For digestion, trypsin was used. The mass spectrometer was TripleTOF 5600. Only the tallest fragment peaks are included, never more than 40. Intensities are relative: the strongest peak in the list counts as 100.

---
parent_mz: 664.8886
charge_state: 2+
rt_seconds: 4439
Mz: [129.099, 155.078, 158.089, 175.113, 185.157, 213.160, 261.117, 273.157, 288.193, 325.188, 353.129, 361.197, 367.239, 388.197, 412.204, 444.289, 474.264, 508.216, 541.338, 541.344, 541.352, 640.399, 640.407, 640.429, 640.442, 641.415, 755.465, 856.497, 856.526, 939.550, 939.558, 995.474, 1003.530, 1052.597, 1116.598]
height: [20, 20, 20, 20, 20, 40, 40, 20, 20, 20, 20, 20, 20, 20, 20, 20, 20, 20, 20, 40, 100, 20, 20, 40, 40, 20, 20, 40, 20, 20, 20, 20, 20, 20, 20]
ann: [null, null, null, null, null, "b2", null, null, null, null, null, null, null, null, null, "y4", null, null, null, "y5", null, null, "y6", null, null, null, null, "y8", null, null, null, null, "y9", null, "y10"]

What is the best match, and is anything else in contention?
LVLM(ox)TDVPGVLR - 99%

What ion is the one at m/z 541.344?
m/z 541.344 represents y5, namely the last 5 residues (PGVLR), charge 1+.

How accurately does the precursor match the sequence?
The calculated m/z is 664.8840, so the error is +7.0 ppm.